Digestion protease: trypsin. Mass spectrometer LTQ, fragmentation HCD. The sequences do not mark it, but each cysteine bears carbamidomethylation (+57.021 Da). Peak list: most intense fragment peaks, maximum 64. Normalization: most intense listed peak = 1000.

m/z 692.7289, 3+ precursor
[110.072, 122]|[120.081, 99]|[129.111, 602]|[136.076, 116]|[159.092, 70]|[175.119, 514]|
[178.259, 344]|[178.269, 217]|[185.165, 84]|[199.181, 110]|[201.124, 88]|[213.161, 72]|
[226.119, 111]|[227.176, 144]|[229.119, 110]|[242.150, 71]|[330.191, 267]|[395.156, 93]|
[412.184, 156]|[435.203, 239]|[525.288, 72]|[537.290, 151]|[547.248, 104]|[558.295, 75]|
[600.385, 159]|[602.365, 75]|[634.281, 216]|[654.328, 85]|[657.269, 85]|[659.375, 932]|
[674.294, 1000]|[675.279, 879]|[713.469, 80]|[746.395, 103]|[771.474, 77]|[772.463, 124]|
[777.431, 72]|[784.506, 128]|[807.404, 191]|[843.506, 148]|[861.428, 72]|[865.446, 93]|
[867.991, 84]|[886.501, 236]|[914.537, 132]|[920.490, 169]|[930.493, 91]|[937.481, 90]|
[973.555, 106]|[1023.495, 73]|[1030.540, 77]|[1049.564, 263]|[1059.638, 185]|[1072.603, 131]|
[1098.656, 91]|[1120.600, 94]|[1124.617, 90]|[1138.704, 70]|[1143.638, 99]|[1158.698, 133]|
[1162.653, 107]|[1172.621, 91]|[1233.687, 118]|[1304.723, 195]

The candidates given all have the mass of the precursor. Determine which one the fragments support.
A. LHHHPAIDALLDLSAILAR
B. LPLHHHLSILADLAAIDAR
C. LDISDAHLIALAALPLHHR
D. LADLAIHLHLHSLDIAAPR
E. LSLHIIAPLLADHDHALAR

Selected: C, LDISDAHLIALAALPLHHR. A count of matched b and y ions gives 1 for A, 1 for B, 15 for C, 1 for D and 2 for E.

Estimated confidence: 0.99
Annotation:
175.119  y1
659.375  y5
330.191  y5^2
772.463  y6
843.506  y7
914.537  y8
1098.656  y10
867.991  y16^2
229.119  b2
865.446  b8
1049.564  b10
525.288  b10^2
1162.653  b11
1233.687  b12
1304.723  b13
201.124  a2
110.072  immonium H